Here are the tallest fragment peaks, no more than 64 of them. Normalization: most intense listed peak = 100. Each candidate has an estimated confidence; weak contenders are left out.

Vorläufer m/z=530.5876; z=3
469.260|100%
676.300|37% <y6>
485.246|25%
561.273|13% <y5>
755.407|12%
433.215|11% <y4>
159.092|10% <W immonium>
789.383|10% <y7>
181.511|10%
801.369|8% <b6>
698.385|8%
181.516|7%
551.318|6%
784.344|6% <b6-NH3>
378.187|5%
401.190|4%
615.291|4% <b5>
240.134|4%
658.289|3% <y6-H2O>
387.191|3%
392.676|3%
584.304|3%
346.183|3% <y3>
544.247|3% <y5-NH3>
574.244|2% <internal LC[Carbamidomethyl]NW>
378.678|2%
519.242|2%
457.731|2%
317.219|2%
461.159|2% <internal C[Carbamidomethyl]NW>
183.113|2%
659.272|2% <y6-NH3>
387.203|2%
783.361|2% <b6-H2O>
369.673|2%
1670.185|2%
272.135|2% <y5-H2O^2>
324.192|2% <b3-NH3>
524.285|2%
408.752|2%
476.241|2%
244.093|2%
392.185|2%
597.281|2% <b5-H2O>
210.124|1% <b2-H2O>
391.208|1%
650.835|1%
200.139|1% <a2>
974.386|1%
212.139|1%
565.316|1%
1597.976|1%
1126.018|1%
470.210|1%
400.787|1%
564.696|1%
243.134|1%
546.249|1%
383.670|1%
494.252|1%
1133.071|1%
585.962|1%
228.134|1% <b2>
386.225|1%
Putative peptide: QVLC[Carbamidomethyl]NWLDQSNGR
Assignment confidence: 0.99
Modifications: carbamidomethylation on C4
Chemical formula: C66H104N22O22S
Calculated mass: 1588.7416 Da
Explained intensity: 35%
Cleavages seen: 7 of 12
Source protein: Alpha-amylase (CHLRE_08g384750v5, A0A2K3DIB0)
Residues: 319-331
Species: Chlamydomonas reinhardtii
Order not shown by the fragments: Q1-V2, L3-N5, N11-R13

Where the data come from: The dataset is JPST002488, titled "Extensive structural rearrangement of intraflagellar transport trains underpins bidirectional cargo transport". Sample origin: Chlamydomonas reinhardtii. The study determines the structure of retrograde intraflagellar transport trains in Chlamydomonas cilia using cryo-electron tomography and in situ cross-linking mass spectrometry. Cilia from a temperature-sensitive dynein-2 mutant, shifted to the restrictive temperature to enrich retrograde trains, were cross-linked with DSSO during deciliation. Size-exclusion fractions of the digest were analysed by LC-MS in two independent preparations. Sample details: strain: CC-4422 (dhc1b-3, mt+); genotype: dhc1b-3 temperature-sensitive dynein-2 heavy chain mutant; material: cilia; treatment: 34 °C for 10 hours, in situ DSSO cross-linking; medium: Tris-acetate-phosphate (TAP); extract: DSSO cross-linked peptides, size exclusion chromatography fraction; fraction: SEC B12. The peptides result from digestion with trypsin. Note that the instrument was Orbitrap Eclipse.